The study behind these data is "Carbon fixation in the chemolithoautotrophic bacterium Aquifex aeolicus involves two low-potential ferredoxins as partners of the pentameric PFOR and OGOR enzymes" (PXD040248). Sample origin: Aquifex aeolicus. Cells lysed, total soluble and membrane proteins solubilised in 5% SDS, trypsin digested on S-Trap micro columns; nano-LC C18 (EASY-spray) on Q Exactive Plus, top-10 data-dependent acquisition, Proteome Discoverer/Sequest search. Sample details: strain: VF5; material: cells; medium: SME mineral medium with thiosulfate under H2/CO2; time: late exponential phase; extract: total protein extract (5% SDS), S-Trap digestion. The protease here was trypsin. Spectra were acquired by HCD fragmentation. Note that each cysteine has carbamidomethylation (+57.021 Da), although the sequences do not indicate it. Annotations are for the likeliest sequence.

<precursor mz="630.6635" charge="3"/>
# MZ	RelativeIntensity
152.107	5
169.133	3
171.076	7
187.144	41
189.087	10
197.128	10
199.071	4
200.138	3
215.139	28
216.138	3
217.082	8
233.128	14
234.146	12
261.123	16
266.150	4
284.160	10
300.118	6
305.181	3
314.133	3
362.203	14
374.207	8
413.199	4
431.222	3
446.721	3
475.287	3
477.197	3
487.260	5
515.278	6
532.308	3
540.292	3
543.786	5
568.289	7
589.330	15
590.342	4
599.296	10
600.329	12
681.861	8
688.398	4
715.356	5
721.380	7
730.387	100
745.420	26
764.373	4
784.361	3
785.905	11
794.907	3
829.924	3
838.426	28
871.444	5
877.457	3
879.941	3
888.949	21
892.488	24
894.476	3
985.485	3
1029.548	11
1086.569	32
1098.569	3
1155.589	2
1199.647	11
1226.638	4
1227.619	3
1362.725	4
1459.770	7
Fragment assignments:
ion	m/z
int(TS-H2O)	171.076
a2	187.144
int(TS)	189.087
b2-H2O	197.128
int(SE-H2O)	199.071
b2	215.139
int(SE)	217.082
int(PY-CO)	233.128
y2	234.146
int(PY)	261.123
b3-H2O	284.160
y3	305.181
int(SEP)	314.133
y4	362.203
int(PYL)	374.207
b4-H2O	413.199
y5	475.287
int(SEPY)	477.197
y11 2+	515.278
y6	532.308
y12 2+	543.786
int(PYLGH)	568.289
y7	589.330
y13 2+	600.329
y14 2+	681.861
y8	688.398
int(PYLGHF)	715.356
y15-H2O 2+	721.380
y15 2+	730.387
y9	745.420
y16-H2O 2+	785.905
y16 2+	794.907
y17 2+	838.426
y18-H2O 2+	879.941
y18 2+	888.949
y10	892.488
y11	1029.548
y12	1086.569
y13	1199.647
y14	1362.725
y15	1459.770
Top candidate: ITSEPYLGHFGVGGIGASK
Assignment confidence: near certain
Other contenders: -
Modifications: none | Elemental formula: C86H132N22O26 | Monoisotopic mass: 1888.9683 Da | Share of listed intensity explained: 86% | Bonds covered: 17 of 18 | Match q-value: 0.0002 | Organism: Aquifex aeolicus | Observed mass: 1888.969 Da | Specificity: one end was not made by the enzyme